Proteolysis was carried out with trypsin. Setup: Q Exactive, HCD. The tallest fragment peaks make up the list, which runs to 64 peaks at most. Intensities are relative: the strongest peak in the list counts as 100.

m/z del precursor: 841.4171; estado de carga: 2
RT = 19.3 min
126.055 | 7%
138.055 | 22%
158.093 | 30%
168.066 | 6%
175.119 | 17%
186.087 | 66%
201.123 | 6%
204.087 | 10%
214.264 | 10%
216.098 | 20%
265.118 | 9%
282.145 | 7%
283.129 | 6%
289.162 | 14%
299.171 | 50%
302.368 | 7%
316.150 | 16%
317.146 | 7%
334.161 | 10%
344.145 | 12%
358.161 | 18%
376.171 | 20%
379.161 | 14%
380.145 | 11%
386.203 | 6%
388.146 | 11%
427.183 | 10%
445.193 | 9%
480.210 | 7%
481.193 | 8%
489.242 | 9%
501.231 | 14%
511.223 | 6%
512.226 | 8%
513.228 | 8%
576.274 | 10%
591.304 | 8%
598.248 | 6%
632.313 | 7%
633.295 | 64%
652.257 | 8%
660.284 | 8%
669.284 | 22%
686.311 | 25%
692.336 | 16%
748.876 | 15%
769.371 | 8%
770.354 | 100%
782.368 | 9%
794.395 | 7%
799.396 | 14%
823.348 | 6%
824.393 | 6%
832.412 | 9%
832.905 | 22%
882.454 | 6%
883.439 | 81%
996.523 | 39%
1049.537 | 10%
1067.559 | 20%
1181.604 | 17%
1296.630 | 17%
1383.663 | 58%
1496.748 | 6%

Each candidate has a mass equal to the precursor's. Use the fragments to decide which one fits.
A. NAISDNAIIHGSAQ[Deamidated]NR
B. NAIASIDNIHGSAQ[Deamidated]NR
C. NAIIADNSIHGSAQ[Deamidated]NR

Result: A, NAISDNAIIHGSAQ[Deamidated]NR. Counting the matched b and y ions gives 23 for A, 15 for B and 15 for C.

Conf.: high, 95%
Explained peaks: y7 = 770.354, y8 = 883.439, b2 = 186.087, y6 = 633.295, y13 = 1383.663, b3 = 299.171, y9 = 996.523, a2 = 158.093, b7 = 686.311, b7-NH3 = 669.284, p-NH3²⁺ = 832.905, int GSA = 216.098, y10 = 1067.559, y12 = 1296.630, y11 = 1181.604, y1 = 175.119, y13²⁺ = 692.336, int ISD = 316.150, y14²⁺ = 748.876, b5 = 501.231, y2 = 289.162, b8 = 799.396, int SDNA = 388.146, y5 = 576.274, b10 = 1049.537, p-H2O²⁺ = 832.412, b8-NH3 = 782.368, y4 = 489.242, y11²⁺ = 591.304, b3-NH3 = 282.145, b4 = 386.203, y14 = 1496.748, b6-NH3 = 598.248, int IS = 201.123